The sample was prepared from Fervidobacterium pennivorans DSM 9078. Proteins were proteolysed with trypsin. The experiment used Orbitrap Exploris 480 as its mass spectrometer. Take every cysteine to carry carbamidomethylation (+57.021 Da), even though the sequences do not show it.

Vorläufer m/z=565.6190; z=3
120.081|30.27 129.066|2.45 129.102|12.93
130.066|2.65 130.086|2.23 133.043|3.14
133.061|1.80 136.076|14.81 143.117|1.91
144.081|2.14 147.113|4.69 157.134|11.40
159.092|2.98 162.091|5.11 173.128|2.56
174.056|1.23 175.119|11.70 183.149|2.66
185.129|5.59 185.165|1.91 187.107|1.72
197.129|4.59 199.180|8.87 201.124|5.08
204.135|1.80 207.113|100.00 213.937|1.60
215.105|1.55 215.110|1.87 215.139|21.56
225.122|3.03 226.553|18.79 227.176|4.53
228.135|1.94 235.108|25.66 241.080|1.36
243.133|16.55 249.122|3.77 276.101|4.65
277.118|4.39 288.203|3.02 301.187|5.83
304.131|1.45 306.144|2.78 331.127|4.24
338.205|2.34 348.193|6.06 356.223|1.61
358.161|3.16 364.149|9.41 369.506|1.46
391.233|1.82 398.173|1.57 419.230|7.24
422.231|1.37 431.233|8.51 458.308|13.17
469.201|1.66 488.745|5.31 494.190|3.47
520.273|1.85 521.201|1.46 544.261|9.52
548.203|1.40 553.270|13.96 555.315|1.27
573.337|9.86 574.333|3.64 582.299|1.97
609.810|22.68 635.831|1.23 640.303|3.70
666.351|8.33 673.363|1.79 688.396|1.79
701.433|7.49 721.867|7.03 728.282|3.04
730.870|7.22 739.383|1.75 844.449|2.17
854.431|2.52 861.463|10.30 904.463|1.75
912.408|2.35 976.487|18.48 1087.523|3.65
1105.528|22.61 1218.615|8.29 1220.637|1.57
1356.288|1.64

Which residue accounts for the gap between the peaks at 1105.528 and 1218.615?
Gap of 113.087 observed, consistent with residue mass 113.084 for leucine or isoleucine (L/I).

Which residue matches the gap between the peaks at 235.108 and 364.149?
The difference is 129.041, which corresponds to glutamate (E), residue mass 129.043.

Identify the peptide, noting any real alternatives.
SFEIIEDCKDGIIR
How sure: 99%
Competing matches: nothing close

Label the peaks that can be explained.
[(207.113, "a2"), (120.081, "immonium F"), (235.108, "b2"), (609.810, "y10²⁺"), (1105.528, "y9"), (215.139, "EI-CO internal"), (976.487, "y8"), (243.133, "EI internal"), (553.270, "y9²⁺"), (458.308, "y4"), (175.119, "y1"), (861.463, "y7"), (573.337, "y5"), (544.261, "y9-H2O²⁺"), (364.149, "b3"), (199.180, "II-CO internal"), (431.233, "y7²⁺"), (666.351, "y11²⁺"), (1218.615, "y10"), (701.433, "y6"), (730.870, "y12²⁺"), (721.867, "y12-H2O²⁺"), (488.745, "y8²⁺"), (227.176, "II internal"), (277.118, "FE internal"), (249.122, "FE-CO internal"), (1087.523, "y9-H2O"), (358.161, "IED internal"), (133.043, "immonium C(cam)"), (225.122, "EI-H2O internal"), (288.203, "y2"), (422.231, "y7-H2O²⁺")]

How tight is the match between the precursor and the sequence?
Using the theoretical m/z of 565.6188, one obtains an error of +0.4 ppm.

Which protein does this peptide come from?
DNA mismatch repair protein MutL (mutL, H9UEL6), residues 218 to 231.

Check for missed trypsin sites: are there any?
1 missed, following K9.

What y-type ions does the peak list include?
y1, y2, y4, y5, y6, y7, y8, y9, y10, y11 and y12.